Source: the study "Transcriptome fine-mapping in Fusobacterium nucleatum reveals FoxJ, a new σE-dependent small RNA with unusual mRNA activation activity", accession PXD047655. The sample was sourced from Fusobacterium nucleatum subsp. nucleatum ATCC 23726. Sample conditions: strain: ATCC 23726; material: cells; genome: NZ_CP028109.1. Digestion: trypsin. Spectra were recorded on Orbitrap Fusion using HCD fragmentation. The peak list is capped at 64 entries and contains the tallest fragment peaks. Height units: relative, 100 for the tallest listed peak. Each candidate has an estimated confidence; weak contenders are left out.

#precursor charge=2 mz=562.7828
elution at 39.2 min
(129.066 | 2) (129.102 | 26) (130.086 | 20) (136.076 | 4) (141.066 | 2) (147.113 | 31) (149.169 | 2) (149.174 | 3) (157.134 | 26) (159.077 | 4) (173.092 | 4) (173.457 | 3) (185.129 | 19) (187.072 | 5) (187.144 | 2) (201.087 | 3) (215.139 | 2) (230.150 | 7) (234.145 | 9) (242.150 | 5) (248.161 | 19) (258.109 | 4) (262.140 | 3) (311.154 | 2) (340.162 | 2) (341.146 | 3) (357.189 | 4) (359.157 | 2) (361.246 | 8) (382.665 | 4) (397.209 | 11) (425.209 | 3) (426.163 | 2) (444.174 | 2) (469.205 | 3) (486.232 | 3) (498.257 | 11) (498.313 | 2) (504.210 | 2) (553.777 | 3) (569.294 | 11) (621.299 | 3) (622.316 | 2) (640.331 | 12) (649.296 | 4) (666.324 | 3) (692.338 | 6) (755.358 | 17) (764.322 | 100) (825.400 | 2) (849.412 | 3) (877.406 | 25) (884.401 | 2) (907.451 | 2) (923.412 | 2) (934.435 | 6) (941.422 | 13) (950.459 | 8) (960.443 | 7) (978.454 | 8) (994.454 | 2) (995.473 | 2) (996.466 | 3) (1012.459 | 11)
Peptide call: AEREYDLTK - firm
Modifications: none
Precursor error: +0.1 ppm
Explained intensity: 58%
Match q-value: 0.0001
From protein: Chaperone protein ClpB (clpB, Q8RHQ8)
Position in protein: 487-495
Organism: Fusobacterium nucleatum
Order not fixed by the main ion series: A1-E2
Peak identities:
764.32 → b6
147.11 → y1
129.10 → y1-H2O
877.41 → b7
130.09 → y1-NH3
248.16 → y2
978.45 → b8
950.46 → a8
361.25 → y3
960.44 → b8-H2O
230.15 → y2-H2O
649.30 → b5
382.67 → b6++
136.08 → immonium Y
173.09 → a2
357.19 → b3
486.23 → b4
201.09 → b2
849.41 → a7
553.78 → p-H2O++
469.21 → b4-NH3
621.30 → a5
215.14 → int LT
907.45 → y7-NH3
340.16 → b3-NH3
187.14 → int LT-CO